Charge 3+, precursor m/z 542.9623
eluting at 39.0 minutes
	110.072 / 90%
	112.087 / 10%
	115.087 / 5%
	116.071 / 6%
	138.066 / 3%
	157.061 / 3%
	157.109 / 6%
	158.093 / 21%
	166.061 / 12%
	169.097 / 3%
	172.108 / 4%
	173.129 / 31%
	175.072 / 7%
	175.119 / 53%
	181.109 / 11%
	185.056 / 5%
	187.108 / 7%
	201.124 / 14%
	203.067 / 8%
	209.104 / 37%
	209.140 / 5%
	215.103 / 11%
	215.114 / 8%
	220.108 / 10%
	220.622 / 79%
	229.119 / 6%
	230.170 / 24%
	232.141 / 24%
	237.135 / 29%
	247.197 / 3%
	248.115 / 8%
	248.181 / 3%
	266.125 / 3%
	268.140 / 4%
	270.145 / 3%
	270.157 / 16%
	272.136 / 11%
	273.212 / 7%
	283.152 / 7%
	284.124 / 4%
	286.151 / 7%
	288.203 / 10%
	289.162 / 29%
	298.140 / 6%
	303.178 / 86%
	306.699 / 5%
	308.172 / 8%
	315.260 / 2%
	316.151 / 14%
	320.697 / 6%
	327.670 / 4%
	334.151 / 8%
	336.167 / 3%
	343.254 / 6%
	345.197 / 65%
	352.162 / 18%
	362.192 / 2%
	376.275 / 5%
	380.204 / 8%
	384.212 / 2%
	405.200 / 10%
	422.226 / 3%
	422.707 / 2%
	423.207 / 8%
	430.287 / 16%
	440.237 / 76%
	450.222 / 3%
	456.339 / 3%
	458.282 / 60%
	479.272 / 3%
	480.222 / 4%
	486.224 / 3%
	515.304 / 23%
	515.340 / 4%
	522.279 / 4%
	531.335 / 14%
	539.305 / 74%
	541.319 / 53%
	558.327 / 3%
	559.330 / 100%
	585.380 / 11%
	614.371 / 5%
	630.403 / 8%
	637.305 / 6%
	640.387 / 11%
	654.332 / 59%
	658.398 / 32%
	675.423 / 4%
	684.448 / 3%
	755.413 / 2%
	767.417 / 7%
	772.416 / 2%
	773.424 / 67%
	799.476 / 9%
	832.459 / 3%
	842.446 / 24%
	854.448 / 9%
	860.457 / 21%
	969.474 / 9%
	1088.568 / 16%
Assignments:
* 175.119 = y1+
* 232.141 = y2+
* 303.178 = y3+
* 440.237 = y4+
* 220.622 = y4++
* 539.305 = y5+
* 270.157 = y5++
* 654.332 = y6+
* 327.670 = y6++
* 767.417 = y7+
* 384.212 = y7++
* 854.448 = y8+
* 969.474 = y9+
* 345.197 = b1+
* 458.282 = b2+
* 559.330 = b3+
* 658.398 = b4+
* 773.424 = b5+
* 860.457 = b6+
* 1088.568 = b8+
* 157.109 = y1-H2O+
* 158.093 = y1-NH3+
* 215.114 = y2-NH3+
* 286.151 = y3-NH3+
* 422.226 = y4-H2O+
* 423.207 = y4-NH3+
* 522.279 = y5-NH3+
* 637.305 = y6-NH3+
* 541.319 = b3-H2O+
* 640.387 = b4-H2O+
* 755.413 = b5-H2O+
* 842.446 = b6-H2O+
* 430.287 = a2+
* 531.335 = a3+
* 630.403 = a4+
* 832.459 = a6+
* 173.129 = internal TV-CO
* 175.072 = internal DS-CO
* 181.109 = internal HA-CO
* 185.056 = internal DS-H2O
* 187.108 = internal VD-CO
* 201.124 = internal TV
* 203.067 = internal DS
* 209.104 = internal HA
* 209.140 = internal VH-CO
* 215.103 = internal VD
* 229.119 = internal LD
* 237.135 = internal VH
* 266.125 = internal HAG
* 298.140 = internal TVD-H2O
* 308.172 = internal VHA
* 316.151 = internal TVD
* 352.162 = internal DVH
* 110.072 = immonium H
* 112.087 = immonium R-NH3
* 230.170 = tag ion
Putative IDs:
* (+229.16)-DLTVDSLDVHAGR - almost certain, 99%
Monoisotopic mass: 1625.8576 Da
Mass error: +4.6 ppm
Explained intensity: 84%
Peptide ends: one end was not made by the enzyme
Stretches of unproven order: none

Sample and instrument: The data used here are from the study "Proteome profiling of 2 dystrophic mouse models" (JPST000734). This one is from Mus musculus. Conditions of this sample: strain: C57BL/6 background; material: tibialis anterior muscle; health: mixed: healthy and Duchenne muscular dystrophy models; time: 80 weeks of age; multiplexed genotypes: wild type, mdx, mdx52 (3 mice each); fraction: IEF fraction 32. The digesting enzyme was trypsin. Fragment spectra were generated by HCD and measured on Q Exactive.